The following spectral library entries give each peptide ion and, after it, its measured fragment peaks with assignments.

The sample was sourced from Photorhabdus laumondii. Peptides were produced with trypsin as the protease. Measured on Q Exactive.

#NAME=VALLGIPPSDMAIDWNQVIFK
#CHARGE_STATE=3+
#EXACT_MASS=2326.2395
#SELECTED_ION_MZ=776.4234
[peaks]
[171.113, 29.6%] = b2,
[185.129, 7.0%] = int AL,
[199.181, 5.0%] = int LL-CO,
[227.175, 6.3%] = int LL,
[228.134, 6.2%] = int QV,
[229.118, 6.4%] = int ID,
[239.176, 15.4%],
[243.109, 7.9%] = int NQ,
[270.181, 5.9%],
[276.171, 6.2%] = y2-H2O,
[282.145, 5.1%] = int PPS,
[284.197, 48.5%] = b3,
[294.182, 51.5%] = y2,
[341.219, 31.4%] = int QVI,
[342.178, 7.1%] = int NQV,
[352.260, 9.4%],
[355.234, 22.4%] = int ALLG,
[369.286, 10.7%] = a4,
[397.172, 49.6%] = int PPSD,
[397.281, 11.2%] = b4,
[407.266, 28.0%] = y3,
[409.281, 11.6%],
[426.308, 23.0%] = a5,
[440.323, 9.1%],
[454.303, 62.4%] = b5,
[468.317, 16.4%],
[506.334, 12.2%] = y4,
[522.366, 9.8%],
[528.208, 16.9%] = int PPSDM,
[539.393, 18.2%] = a6,
[544.215, 10.6%] = int DWNQ,
[567.387, 32.9%] = b6,
[571.253, 7.8%],
[599.250, 44.5%] = int PPSDMA,
[628.269, 8.4%],
[634.393, 10.2%] = y5,
[643.282, 11.5%],
[677.807, 6.3%],
[684.340, 6.8%],
[712.334, 28.3%],
[728.448, 10.4%],
[748.437, 26.6%] = y6,
[756.368, 5.9%],
[769.352, 7.3%],
[799.480, 12.9%],
[827.361, 52.0%],
[832.411, 6.1%] = y14++,
[871.928, 5.5%] = y15-H2O++,
[872.432, 8.7%] = y15-NH3++,
[880.940, 100.0%] = y15++,
[898.550, 14.4%],
[934.515, 36.1%] = y7,
[963.555, 8.0%] = b10,
[1013.439, 6.0%],
[1049.543, 65.5%] = y8,
[1054.645, 7.3%],
[1127.491, 5.1%],
[1162.627, 24.0%] = y9,
[1165.631, 8.8%] = b12,
[1233.665, 11.8%] = y10,
[1255.543, 10.8%],
[1354.613, 9.9%],
[1467.698, 7.0%],
[1663.822, 5.1%] = y14
Match probability: 99%

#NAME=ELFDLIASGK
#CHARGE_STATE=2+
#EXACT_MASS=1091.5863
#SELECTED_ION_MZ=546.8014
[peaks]
[84.045, 4.8%] = imm. E-H2O,
[84.082, 2.5%] = imm. K-NH3,
[86.097, 40.3%] = imm. L/I,
[102.055, 8.6%] = a1,
[120.081, 100.0%] = imm. F,
[129.066, 2.6%],
[129.103, 5.6%] = y1-H2O,
[130.086, 2.7%] = y1-NH3,
[136.076, 1.7%],
[141.066, 1.7%],
[143.118, 3.8%],
[147.113, 7.6%] = y1,
[170.118, 2.2%],
[186.124, 2.8%] = y2-H2O,
[191.118, 1.1%],
[197.129, 26.9%],
[199.181, 2.1%],
[201.123, 2.2%] = int DL-CO,
[204.135, 16.8%] = y2,
[215.139, 92.8%] = a2,
[217.097, 2.3%],
[225.123, 12.9%] = b2-H2O,
[229.119, 3.2%] = int DL,
[233.165, 3.8%],
[235.108, 6.7%] = int FD-CO,
[243.134, 23.8%] = b2,
[263.103, 27.6%] = int FD,
[273.156, 1.9%] = y3-H2O,
[291.166, 35.6%] = y3,
[327.164, 1.1%],
[330.181, 1.1%],
[342.202, 3.8%] = int DLI,
[344.194, 7.4%] = y4-H2O,
[355.162, 2.0%],
[362.204, 57.8%] = y4,
[372.191, 10.6%] = b3-H2O,
[376.186, 13.0%] = int LFD,
[413.240, 2.9%] = int DLIA,
[425.738, 4.1%] = y8++,
[441.214, 5.8%],
[443.264, 3.1%],
[447.224, 1.9%],
[457.274, 1.8%] = y5-H2O,
[459.223, 3.0%],
[461.276, 2.3%],
[475.288, 40.8%] = y5,
[487.219, 26.8%] = b4-H2O,
[489.271, 2.5%] = int LFDL,
[505.228, 1.1%] = b4,
[551.258, 1.1%],
[560.307, 2.0%],
[572.305, 1.8%],
[573.398, 2.0%],
[588.372, 31.8%] = y6,
[588.467, 1.1%],
[600.303, 5.0%] = b5-H2O,
[667.373, 1.1%],
[685.387, 2.2%] = y7-H2O,
[703.399, 49.9%] = y7,
[720.462, 2.0%],
[777.485, 4.1%],
[779.418, 1.9%],
[832.460, 3.6%] = y8-H2O,
[850.468, 47.7%] = y8
Match probability: 99%

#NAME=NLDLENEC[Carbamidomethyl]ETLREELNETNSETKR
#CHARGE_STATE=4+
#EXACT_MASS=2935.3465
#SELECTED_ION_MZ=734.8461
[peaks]
[211.108, 25.9%] = b2-NH3,
[215.139, 14.7%] = int TL,
[216.098, 9.6%] = int TN,
[226.082, 12.9%] = int EN-H2O,
[228.135, 100.0%] = b2,
[229.118, 41.7%] = int LD,
[243.133, 13.2%] = int LE,
[244.093, 21.5%] = int EN,
[258.108, 30.2%],
[326.135, 9.7%] = b3-NH3,
[343.162, 40.8%] = b3,
[357.178, 12.4%] = int LEN,
[358.162, 15.7%] = int DLE,
[404.261, 11.9%] = y3,
[418.218, 11.8%] = y7++,
[423.200, 9.2%],
[460.237, 52.5%],
[513.266, 15.2%],
[539.760, 13.3%] = y9++,
[596.305, 13.8%] = y10++,
[620.338, 24.7%] = y5,
[704.004, 13.3%],
[717.358, 11.1%] = y6-NH3,
[725.886, 10.6%],
[726.390, 11.3%],
[741.012, 9.1%],
[773.351, 8.9%],
[779.025, 13.6%],
[784.699, 31.5%] = y19+++,
[803.395, 18.1%] = y13++,
[816.033, 11.4%],
[821.709, 22.5%],
[827.711, 30.2%] = y20+++,
[835.427, 46.6%] = y7,
[845.413, 9.4%],
[855.472, 24.9%],
[859.951, 17.8%],
[860.434, 18.0%],
[865.404, 20.7%] = y21+++,
[892.406, 11.5%],
[898.077, 15.6%],
[902.460, 10.4%],
[903.748, 33.3%] = y22+++,
[910.462, 30.2%] = y15++,
[919.468, 66.8%],
[964.465, 22.7%] = y8,
[966.478, 15.8%] = y16-NH3++,
[974.984, 25.5%] = y16++,
[992.482, 10.1%],
[1041.538, 10.2%],
[1046.487, 16.0%] = y17-NH3++,
[1055.000, 61.3%] = y17++,
[1078.513, 36.5%] = y9,
[1105.531, 29.6%],
[1111.017, 15.6%] = y18-NH3++,
[1119.522, 35.9%] = y18++,
[1168.027, 17.2%] = y19-NH3++,
[1176.543, 69.0%] = y19++,
[1191.615, 26.0%],
[1232.064, 11.8%] = y20-H2O++,
[1232.557, 20.6%] = y20-NH3++,
[1241.071, 31.7%] = y20++,
[1246.557, 18.8%],
[1303.098, 8.9%]
Match probability: 99%

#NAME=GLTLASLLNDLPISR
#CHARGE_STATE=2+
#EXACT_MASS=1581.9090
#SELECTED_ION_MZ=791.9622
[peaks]
[110.072, 7.8%],
[120.081, 21.7%],
[129.103, 11.9%],
[136.076, 14.9%],
[143.118, 19.9%] = a2,
[147.113, 11.0%],
[171.113, 23.4%] = b2,
[173.129, 28.2%] = int SL-CO,
[175.119, 24.5%] = y1,
[185.128, 7.4%] = int LA,
[185.165, 15.1%],
[187.144, 16.4%] = int LT-CO,
[197.129, 11.5%] = int LT-H2O,
[200.103, 14.7%],
[201.123, 18.2%] = int SL,
[213.160, 9.2%],
[215.139, 21.2%] = int LT,
[227.140, 6.4%],
[229.119, 8.1%] = int DL,
[242.150, 8.0%],
[254.150, 45.0%] = b3-H2O,
[258.146, 7.0%],
[262.151, 14.1%] = y2,
[272.160, 54.1%] = b3,
[298.178, 6.5%] = int PIS,
[325.188, 14.6%],
[339.240, 11.2%],
[343.199, 8.9%],
[357.250, 7.8%] = a4,
[363.169, 6.1%],
[367.235, 26.1%] = b4-H2O,
[385.245, 13.9%] = b4,
[428.290, 8.7%] = a5,
[436.259, 7.6%],
[438.272, 14.3%] = b5-H2O,
[454.269, 9.8%],
[455.262, 9.8%] = y4-NH3,
[456.283, 9.7%] = b5,
[466.243, 6.3%],
[472.289, 87.8%] = y4,
[501.759, 9.2%],
[525.302, 12.6%] = b6-H2O,
[543.316, 6.4%] = b6,
[549.342, 13.2%],
[585.372, 60.6%] = y5,
[638.390, 14.3%] = b7-H2O,
[663.848, 8.6%],
[691.874, 9.6%],
[692.382, 10.3%],
[700.400, 21.2%] = y6,
[814.444, 75.0%] = y7,
[873.487, 7.1%],
[909.478, 17.2%],
[927.526, 81.2%] = y8,
[1008.537, 9.0%],
[1040.614, 34.1%] = y9,
[1071.572, 9.0%],
[1110.627, 6.7%] = y10-NH3,
[1127.644, 100.0%] = y10,
[1181.671, 6.3%],
[1198.681, 61.1%] = y11,
[1311.772, 9.4%] = y12,
[1312.752, 7.9%],
[1370.689, 6.4%]
Match probability: 99%

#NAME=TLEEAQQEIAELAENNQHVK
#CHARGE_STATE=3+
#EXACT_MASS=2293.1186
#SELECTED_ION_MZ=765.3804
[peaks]
[187.144, 100.0%] = a2,
[200.103, 5.7%] = int AQ,
[201.087, 5.2%] = int EA,
[215.139, 36.8%] = b2,
[231.098, 3.8%] = int EE-CO,
[240.098, 4.1%] = int QE-H2O,
[241.082, 3.9%] = int EE-H2O,
[243.134, 4.4%] = int LE,
[246.181, 4.1%] = y2,
[257.124, 2.9%] = int QQ,
[258.108, 4.8%] = int QE,
[259.092, 6.7%] = int EE,
[261.159, 3.0%],
[311.135, 3.6%] = int EAQ-H2O,
[312.118, 3.6%] = int EEA-H2O,
[314.171, 3.1%] = int EIA,
[328.162, 3.0%] = int AQQ,
[329.144, 3.4%] = int EAQ,
[330.128, 3.5%] = int EEA,
[344.182, 8.4%] = b3,
[369.140, 4.5%],
[371.192, 3.4%] = int QEI,
[383.240, 6.5%] = y3,
[440.178, 4.3%],
[457.204, 5.2%] = int EAQQ,
[458.191, 3.3%] = int EEAQ,
[473.224, 3.9%] = b4,
[482.224, 3.5%],
[553.262, 4.2%],
[568.236, 4.5%],
[570.290, 2.7%],
[586.246, 5.1%],
[625.344, 3.5%] = y5,
[626.820, 3.3%] = y11++,
[697.277, 5.0%],
[699.338, 2.8%],
[715.288, 4.7%],
[739.383, 11.5%] = y6,
[793.355, 2.7%],
[803.400, 5.3%] = y14-NH3++,
[811.910, 4.7%] = y14++,
[828.371, 3.3%],
[864.387, 3.9%],
[866.934, 3.7%] = y15-H2O++,
[867.432, 6.6%] = y15-NH3++,
[868.427, 19.6%] = y7,
[875.941, 2.9%] = y15++,
[899.411, 3.0%],
[911.455, 5.4%] = y16++,
[912.445, 3.0%],
[922.440, 3.8%] = y8-NH3,
[929.422, 5.5%] = b8,
[939.465, 31.9%] = y8,
[975.978, 3.3%] = y17++,
[976.480, 5.2%] = y17++ M+1,
[1031.994, 4.5%] = y18-NH3++,
[1035.513, 2.8%] = y9-NH3,
[1040.502, 6.6%] = y18++,
[1052.548, 16.5%] = y9,
[1181.592, 14.5%] = y10,
[1235.612, 3.5%] = y11-NH3,
[1252.630, 27.6%] = y11,
[1365.713, 9.8%] = y12,
[1494.757, 6.5%] = y13
Match probability: 99%

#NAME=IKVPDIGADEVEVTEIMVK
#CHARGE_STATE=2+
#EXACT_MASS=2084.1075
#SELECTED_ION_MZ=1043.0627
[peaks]
[147.113, 12.7%] = y1,
[183.149, 4.7%],
[197.165, 3.8%],
[213.087, 27.3%] = int PD,
[227.139, 3.9%],
[228.170, 4.6%] = y2-H2O,
[242.186, 84.6%] = b2,
[246.181, 15.4%] = y2,
[256.166, 78.8%],
[312.155, 7.5%] = int VPD,
[323.244, 21.7%] = b3-H2O,
[324.223, 5.8%],
[326.171, 16.2%] = int PDI,
[341.255, 93.5%] = b3,
[353.219, 5.1%],
[377.222, 22.1%] = y3,
[383.193, 5.3%] = int PDIG,
[397.246, 3.9%],
[425.239, 4.2%] = int VPDI,
[426.239, 4.3%],
[454.229, 6.9%] = int PDIGA,
[482.260, 3.9%],
[490.306, 14.2%] = y4,
[553.338, 9.5%] = b5,
[569.256, 13.4%] = int PDIGAD,
[581.329, 13.4%],
[619.362, 5.3%],
[666.419, 12.2%] = b6,
[698.295, 7.1%],
[700.310, 4.2%],
[720.397, 18.7%] = y6,
[766.896, 6.0%] = y14++,
[789.409, 5.4%] = b15-H2O++,
[797.366, 9.4%],
[798.405, 11.2%] = b15++,
[819.468, 11.5%] = y7,
[854.953, 5.6%] = b16++,
[863.932, 6.5%] = y16-H2O++,
[872.938, 84.2%] = y16++,
[922.472, 31.4%] = y17++,
[926.409, 9.3%],
[948.507, 20.3%] = y8,
[986.518, 6.6%] = y18++,
[1025.479, 13.7%],
[1034.552, 4.1%] = parent-NH3++,
[1047.577, 12.7%] = y9,
[1126.525, 4.2%],
[1137.618, 3.6%] = b11,
[1176.619, 14.9%] = y10,
[1255.572, 10.2%],
[1266.661, 4.7%] = b12,
[1291.647, 18.2%] = y11,
[1362.684, 11.2%] = y12,
[1365.723, 4.0%] = b13,
[1368.652, 10.9%],
[1389.672, 5.9%],
[1419.706, 46.8%] = y13,
[1499.697, 5.3%],
[1532.788, 16.8%] = y14,
[1595.818, 6.3%] = b15,
[1598.766, 5.1%],
[1647.822, 7.7%] = y15,
[1744.871, 100.0%] = y16,
[1843.935, 8.5%] = y17
Match probability: 99%